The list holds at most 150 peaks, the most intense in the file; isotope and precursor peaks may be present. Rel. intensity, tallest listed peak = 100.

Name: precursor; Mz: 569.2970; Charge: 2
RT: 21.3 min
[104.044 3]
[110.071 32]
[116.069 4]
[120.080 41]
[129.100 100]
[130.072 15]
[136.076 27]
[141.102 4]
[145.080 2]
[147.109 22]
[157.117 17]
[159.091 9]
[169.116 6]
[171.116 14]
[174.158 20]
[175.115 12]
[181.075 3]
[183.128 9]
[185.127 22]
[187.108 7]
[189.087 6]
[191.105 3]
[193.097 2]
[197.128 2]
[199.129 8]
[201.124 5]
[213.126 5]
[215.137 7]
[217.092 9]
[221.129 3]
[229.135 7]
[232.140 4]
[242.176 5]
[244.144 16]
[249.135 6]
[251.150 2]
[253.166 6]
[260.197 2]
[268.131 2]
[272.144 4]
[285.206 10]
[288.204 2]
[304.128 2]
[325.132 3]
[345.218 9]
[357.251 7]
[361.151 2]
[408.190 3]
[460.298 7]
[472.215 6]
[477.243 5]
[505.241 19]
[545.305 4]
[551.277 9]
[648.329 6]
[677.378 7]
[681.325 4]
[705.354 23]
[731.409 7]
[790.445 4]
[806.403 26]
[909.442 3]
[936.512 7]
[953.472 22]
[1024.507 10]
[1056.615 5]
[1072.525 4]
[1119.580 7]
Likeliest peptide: IAFTGSTDIGR
Match confidence: confident
Could also be: -
PTMs: none
Chemical formula: C49H80N14O17
Calculated monoisotopic mass: 1136.5826 Da
Cleavages seen: 7 of 10
Observed mass: 1136.579 Da
Assignments: 232.140 (y2), 345.218 (y3), 648.329 (y6), 705.354 (y7), 806.403 (y8), 953.472 (y9), 477.243 (y9²⁺), 1024.507 (y10), 185.127 (b2), 272.144 (y5-H2O²⁺), 120.080 (imm F)

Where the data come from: Proteolysis was carried out with trypsin.